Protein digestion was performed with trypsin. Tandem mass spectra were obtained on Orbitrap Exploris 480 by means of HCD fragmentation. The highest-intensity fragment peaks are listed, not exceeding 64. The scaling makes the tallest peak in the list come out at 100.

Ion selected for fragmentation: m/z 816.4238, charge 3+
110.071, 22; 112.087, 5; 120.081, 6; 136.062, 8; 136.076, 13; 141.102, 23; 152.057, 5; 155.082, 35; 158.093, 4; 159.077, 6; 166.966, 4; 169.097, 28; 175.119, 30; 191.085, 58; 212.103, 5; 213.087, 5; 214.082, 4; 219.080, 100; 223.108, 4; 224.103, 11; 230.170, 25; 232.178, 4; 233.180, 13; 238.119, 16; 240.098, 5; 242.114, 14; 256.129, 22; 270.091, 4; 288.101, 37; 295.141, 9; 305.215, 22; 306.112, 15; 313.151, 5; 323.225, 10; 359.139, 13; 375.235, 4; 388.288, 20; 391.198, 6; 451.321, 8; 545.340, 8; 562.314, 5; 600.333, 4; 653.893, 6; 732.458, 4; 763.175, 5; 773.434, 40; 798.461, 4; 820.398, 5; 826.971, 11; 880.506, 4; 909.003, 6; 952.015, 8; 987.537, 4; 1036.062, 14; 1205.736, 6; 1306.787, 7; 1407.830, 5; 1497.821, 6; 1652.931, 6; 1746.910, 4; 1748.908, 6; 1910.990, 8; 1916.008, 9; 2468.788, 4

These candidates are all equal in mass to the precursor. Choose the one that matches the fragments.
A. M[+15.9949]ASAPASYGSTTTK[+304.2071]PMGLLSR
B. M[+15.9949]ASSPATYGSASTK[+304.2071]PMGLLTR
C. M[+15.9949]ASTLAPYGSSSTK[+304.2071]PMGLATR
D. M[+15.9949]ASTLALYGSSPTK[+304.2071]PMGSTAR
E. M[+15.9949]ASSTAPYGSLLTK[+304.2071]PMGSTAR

Answer: A
In terms of matched b and y ions, the counts are 16 for A, 4 for B, 3 for C, 3 for D and 3 for E.

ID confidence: 0.99
Fragment assignments: 112.087 (imm(R-NH3)) | 136.076 (imm(Y)) | 141.102 (internal AP-CO) | 155.082 (b2-CH4SO) | 158.093 (y1-NH3) | 159.077 (internal AS) | 169.097 (internal AP) | 175.119 (y1) | 191.085 (a2) | 219.080 (b2) | 238.119 (internal SAP-H2O) | 242.114 (b3-CH4SO) | 256.129 (internal SAP) | 288.101 (b3-H2O) | 305.215 (tag ion) | 306.112 (b3) | 313.151 (b4-CH4SO) | 359.139 (b4-H2O) | 375.235 (y3) | 545.340 (y5) | 653.893 (y9^2+) | 732.458 (internal TTK[+304.2071]P) | 773.434 (y7) | 798.461 (y12^2+) | 826.971 (y13^2+) | 952.015 (y15^2+) | 987.537 (y16^2+) | 1036.062 (y17^2+) | 1205.736 (y8) | 1306.787 (y9) | 1407.830 (y10) | 1652.931 (y13)